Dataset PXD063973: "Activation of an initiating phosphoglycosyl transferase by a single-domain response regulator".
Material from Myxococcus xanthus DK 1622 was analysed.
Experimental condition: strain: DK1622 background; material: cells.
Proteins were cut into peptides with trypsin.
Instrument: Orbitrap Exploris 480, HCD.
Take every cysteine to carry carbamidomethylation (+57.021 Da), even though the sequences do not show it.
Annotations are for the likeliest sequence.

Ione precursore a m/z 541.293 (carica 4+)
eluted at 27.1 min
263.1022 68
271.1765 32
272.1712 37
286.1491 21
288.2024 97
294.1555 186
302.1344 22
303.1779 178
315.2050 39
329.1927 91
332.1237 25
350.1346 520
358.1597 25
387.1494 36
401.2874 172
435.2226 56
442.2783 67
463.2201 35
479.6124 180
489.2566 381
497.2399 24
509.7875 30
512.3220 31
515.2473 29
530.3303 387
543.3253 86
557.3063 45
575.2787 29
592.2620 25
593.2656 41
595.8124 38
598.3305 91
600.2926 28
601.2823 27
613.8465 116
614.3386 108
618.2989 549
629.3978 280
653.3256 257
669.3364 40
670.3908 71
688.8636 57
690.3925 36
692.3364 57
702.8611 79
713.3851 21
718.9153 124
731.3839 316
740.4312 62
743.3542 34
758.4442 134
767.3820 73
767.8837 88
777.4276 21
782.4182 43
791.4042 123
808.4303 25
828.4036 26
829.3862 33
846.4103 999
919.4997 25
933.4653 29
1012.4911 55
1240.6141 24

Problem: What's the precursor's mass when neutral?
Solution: The expression (m/z − 1.00728) × 4 evaluates to 2161.143 Da.

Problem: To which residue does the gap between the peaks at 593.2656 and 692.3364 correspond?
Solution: The observed gap, 99.0708, agrees with the residue mass of valine (V), 99.0684.

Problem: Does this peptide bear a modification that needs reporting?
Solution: Negative.

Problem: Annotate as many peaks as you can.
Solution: {"288.20": "y(2)", "401.29": "y(3)", "530.33": "y(4)", "629.40": "y(5)", "315.21": "y(5)++", "758.44": "y(6)", "294.16": "b(3)", "593.27": "b(6)", "692.34": "b(7)", "791.40": "b(8)", "919.50": "b(9)", "509.79": "b(10)++", "595.81": "b(12)++", "653.33": "b(13)++", "702.86": "b(14)++", "767.38": "b(15)++", "271.18": "y(2)-NH3", "512.32": "y(4)-H2O", "740.43": "y(6)-H2O", "302.13": "internal SDV", "358.16": "internal EVE", "387.15": "internal VGDD", "767.88": "b(15)++ M+1"}

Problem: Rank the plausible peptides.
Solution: VGHPSDVVKVGDDVEVEILR
ID confidence: 0.99
Likely also present: SFDIEWGAR (2+, m/z 540.76): y(3) 303.18, b(3) 350.13, b(4) 463.22, y(4) 489.26, b(5) 592.26, y(5) 618.30, y(6) 731.38, y(7) 846.41